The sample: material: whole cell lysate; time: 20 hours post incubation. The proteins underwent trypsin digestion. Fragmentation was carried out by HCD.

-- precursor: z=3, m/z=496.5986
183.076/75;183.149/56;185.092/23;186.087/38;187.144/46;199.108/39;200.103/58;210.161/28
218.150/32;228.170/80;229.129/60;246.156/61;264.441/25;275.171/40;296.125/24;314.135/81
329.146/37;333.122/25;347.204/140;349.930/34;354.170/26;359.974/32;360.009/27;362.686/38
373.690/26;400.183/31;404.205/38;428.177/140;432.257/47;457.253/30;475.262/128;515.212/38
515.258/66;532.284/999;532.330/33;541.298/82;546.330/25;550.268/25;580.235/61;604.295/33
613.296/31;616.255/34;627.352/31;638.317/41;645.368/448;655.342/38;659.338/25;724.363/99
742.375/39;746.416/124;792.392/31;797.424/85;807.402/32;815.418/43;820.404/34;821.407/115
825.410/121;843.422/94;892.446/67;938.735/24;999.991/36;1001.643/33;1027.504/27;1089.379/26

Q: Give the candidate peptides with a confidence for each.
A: KVPTDNSTLGQTAR
Posterior probability: 0.99
Could also be: none found

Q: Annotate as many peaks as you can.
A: 532.284 = y5, 645.368 = y6, 347.204 = y3, 428.177 = int(PTDN), 475.262 = y4, 746.416 = y7, 825.410 = b8-H2O, 724.363 = b7-H2O, 843.422 = b8, 541.298 = b5, 314.135 = int(PTD), 228.170 = b2, 515.258 = y5-NH3, 246.156 = y2, 229.129 = y2-NH3, 638.317 = b6-NH3, 742.375 = b7, 199.108 = int(PT), 362.686 = b7-H2O 2+, 655.342 = b6, 186.087 = int(GQ), 515.212 = int(PTDNS), 616.255 = int(PTDNST), 627.352 = y6-H2O, 457.253 = y4-H2O, 210.161 = b2-H2O, 296.125 = int(PTD-H2O)

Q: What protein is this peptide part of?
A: Glutamate synthase [NADPH] large chain (gltB, Q8KFC6), residues 131 to 144.

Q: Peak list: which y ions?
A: y2, y3, y4, y5, y6 and y7.

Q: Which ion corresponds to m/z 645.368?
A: What appears at m/z 645.368 is y6, namely the last 6 residues (LGQTAR), charge 1+.

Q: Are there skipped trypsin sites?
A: Cleavage did not occur after K1; the total is 1.